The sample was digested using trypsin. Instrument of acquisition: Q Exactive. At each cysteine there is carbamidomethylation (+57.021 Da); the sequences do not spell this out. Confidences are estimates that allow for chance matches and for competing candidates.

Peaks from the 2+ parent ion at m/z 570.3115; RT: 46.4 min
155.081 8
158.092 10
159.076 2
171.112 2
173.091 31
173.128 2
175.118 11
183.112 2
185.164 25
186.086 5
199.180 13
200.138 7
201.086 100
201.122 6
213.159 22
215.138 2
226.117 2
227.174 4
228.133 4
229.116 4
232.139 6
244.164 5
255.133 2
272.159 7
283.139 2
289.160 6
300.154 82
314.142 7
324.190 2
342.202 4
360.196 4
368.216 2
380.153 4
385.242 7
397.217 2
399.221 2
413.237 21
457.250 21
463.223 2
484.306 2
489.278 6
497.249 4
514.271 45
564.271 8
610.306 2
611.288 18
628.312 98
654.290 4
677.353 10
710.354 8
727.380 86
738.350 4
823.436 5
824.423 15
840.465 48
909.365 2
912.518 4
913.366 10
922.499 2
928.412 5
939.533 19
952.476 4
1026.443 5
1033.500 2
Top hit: AEVLVNGPGAGR
Certainty: 0.99
Modified residues: none
Precursor error: -0.9 ppm
Bonds covered: 9 of 11
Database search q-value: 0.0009
Order not fixed by the main ion series: A1-E2, G9-A10
Assignments:
mz,ion
155.081,internal-GP
158.092,y1-NH3
173.091,a2
175.118,y1
185.164,internal-VL-CO
186.086,internal-GAG
201.086,b2
201.122,internal-EV-CO
213.159,internal-VL
226.117,internal-PGA
229.116,internal-EV
232.139,y2
272.159,a3
283.139,internal-GPGA
300.154,b3
324.190,internal-EVL-H2O
342.202,internal-EVL
360.196,y4
385.242,a4
413.237,b4
457.250,y5
497.249,y6-NH3
514.271,y6
611.288,y7-NH3
628.312,y7
710.354,y8-NH3
727.380,y8
823.436,y9-NH3
840.465,y9
922.499,y10-NH3
939.533,y10